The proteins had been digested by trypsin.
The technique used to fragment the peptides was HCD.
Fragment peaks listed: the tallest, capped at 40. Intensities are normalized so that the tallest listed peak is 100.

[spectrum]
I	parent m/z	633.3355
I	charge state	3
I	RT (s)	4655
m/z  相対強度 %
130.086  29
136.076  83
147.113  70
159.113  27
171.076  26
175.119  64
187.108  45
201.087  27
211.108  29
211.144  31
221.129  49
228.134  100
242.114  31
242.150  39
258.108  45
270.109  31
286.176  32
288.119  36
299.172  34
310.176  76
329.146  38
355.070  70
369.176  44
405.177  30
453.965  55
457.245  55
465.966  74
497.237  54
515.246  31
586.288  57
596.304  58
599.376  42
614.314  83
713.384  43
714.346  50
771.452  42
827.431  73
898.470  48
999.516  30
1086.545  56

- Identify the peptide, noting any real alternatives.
  VQAESVVVSTAIQEFYK
Match confidence: almost certain

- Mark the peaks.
  b2	228.134
imm Y	136.076
b6	614.314
y2	310.176
y6	827.431
y1	147.113
b6-18	596.304
y4	586.288
y9	1086.545
y3	457.245
b5-18	497.237
y5	714.346
y7	898.470
internal-SV	187.108
internal-QE	258.108
b7	713.384
internal-IQ	242.150
internal-QAE	329.146
internal-AES	288.119
b3	299.172
internal-SVV	286.176
internal-AES-18	270.109
b5	515.246
y8	999.516
internal-QEF	405.177
y1-17	130.086
b2-17	211.108
internal-AE	201.087
internal-SV-28	159.113

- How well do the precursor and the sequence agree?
  Error in ppm: +0.7 (calculated m/z 633.3350).

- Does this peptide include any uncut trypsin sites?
  Missed cleavages: none.

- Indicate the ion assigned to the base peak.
  The ion b2 accounts for m/z 228.134: the first 2 residues (VQ), charge 1+.

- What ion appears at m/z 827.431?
  Assignment for m/z 827.431: y6, i.e. the last 6 residues (IQEFYK), charge 1+.